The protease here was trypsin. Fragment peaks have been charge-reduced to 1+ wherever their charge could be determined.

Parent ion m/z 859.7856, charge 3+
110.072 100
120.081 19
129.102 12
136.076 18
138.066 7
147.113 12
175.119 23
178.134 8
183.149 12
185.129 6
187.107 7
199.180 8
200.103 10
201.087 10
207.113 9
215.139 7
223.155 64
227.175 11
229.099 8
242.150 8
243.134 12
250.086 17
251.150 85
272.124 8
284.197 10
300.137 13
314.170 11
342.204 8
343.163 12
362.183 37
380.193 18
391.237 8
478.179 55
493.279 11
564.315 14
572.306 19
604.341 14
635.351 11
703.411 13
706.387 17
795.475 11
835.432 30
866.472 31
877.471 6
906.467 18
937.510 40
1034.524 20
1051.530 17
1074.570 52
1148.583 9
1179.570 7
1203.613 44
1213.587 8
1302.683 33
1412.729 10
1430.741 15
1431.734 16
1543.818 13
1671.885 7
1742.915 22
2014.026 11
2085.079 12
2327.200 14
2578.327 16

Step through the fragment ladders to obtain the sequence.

The precursor's neutral mass is 2576.335 Da, given m/z 859.7856 and charge 3+.

y series, C-terminal end first, starting from the mass of water plus a proton (19.018):
y1 175.119: +156.101 = R
y 604.341: +429.222 = an unread stretch
y 703.411: +99.070 = V
y 866.472: +163.061 = Y
y 937.510: +71.038 = A
y 1074.570: +137.060 = H
y 1203.613: +129.043 = E
y 1302.683: +99.070 = V
y 1430.741: +128.058 = Q
y 1543.818: +113.077 = L/I
y 1671.885: +128.067 = Q
y 1742.915: +71.030 = A
y 2014.026: +271.111 = a gap, perhaps D + R
y 2085.079: +71.053 = A
y 2327.200: +242.121 = a gap, perhaps E + L/I, or K + N, or N + Q
Last y ion to whole peptide (MH+): 250.14 = a gap, perhaps H + L/I

b-ion series, N-terminus onward, starting at 1.007 (a proton):
b2 251.150: +250.143 = a gap, perhaps H + L/I
b3 380.193: +129.043 = E
b4 493.279: +113.086 = L/I
b5 564.315: +71.036 = A
b6 635.351: +71.036 = A
b7 706.387: +71.036 = A
b8 835.432: +129.045 = E
b9 906.467: +71.035 = A
b10 1034.524: +128.057 = Q

Partial sequence: [gap 250.143]ELAAAEAQLQVEHAYV[gap 429.222]R. Each L may be isoleucine.

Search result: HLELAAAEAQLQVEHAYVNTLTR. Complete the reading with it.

HL accounts for the 250.143 gap (calc. 250.143).
NTLT accounts for the 429.222 gap (calc. 429.222).
The peptide's calculated mass is 2576.335 Da.

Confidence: 0.99
Identified fragments:
immonium H	110.072
immonium Y	136.076
y1	175.119
internal LA	185.129
internal AQ	200.103
internal AE	201.087
internal TL	215.139
a2	223.155
internal QL	242.150
internal LE	243.134
b2	251.150
internal AAE	272.124
internal ELA	314.170
internal AAAE	343.163
b3-H2O	362.183
b3	380.193
b4	493.279
b5	564.315
y5	604.341
b6	635.351
y6	703.411
b7	706.387
b8	835.432
y7	866.472
b9	906.467
y8	937.510
b10	1034.524
y9	1074.570
y10	1203.613
y11	1302.683
y12-H2O	1412.729
y12	1430.741
y12 13C	1431.734
y13	1543.818
y14	1671.885
y15	1742.915
y18	2014.026
y19	2085.079
y21	2327.200